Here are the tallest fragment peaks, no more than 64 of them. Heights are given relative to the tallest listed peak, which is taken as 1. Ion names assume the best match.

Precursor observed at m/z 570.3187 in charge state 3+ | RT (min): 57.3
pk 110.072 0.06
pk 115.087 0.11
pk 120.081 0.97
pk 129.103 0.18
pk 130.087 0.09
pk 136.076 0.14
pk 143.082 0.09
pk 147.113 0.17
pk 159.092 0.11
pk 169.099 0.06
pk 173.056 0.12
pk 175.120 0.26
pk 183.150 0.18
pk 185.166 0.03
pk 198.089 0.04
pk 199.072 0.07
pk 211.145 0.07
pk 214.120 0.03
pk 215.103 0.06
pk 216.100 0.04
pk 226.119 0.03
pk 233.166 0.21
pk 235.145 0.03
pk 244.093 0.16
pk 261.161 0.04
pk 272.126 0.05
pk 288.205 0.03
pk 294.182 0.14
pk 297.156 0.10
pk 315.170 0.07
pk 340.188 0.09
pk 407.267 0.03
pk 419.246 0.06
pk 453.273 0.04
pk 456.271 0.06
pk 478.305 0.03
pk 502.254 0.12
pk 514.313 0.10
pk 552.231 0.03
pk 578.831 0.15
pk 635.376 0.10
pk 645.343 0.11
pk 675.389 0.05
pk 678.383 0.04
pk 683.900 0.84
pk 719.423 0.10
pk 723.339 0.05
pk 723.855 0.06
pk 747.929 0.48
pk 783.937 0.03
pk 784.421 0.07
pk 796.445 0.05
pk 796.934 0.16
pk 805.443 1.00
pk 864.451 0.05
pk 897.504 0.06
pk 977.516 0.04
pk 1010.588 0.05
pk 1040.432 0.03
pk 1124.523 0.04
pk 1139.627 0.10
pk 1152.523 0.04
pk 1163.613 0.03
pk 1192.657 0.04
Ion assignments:
  175.120 y1
  288.205 y2
  419.246 y3
  645.343 y5
  514.313 y8^2
  578.831 y9^2
  635.376 y10^2
  683.900 y11^2
  719.423 y12^2
  747.929 y13^2
  805.443 y14^2
  215.103 b2
  272.126 b3
  784.421 y6-NH3
  897.504 y7-NH3
  1010.588 y8-NH3
  1139.627 y9-NH3
  675.389 y11-NH3^2
  796.445 y14-H2O^2
  796.934 y14-NH3^2
  169.099 internal AP
  173.056 internal N[Deamidated]G
  183.150 internal PI-CO
  211.145 internal PI
  226.119 internal GAP
  244.093 internal N[Deamidated]GA
  340.188 internal PIE
  453.273 internal PIEL
Sequence: VN[Deamidated]GAPIELIRPEMLR
Certainty: very high, 99%
Mods: deamidation on N2; Formula: C75H129N21O22S; Precursor error: +0.1 ppm; Bond coverage: 11 of 14; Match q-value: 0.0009; Precursor neutral mass: 1707.934 Da; Order taken from the database: L8-R10, P11-E12

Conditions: The proteins underwent trypsin digestion. Fragmentation mode: HCD.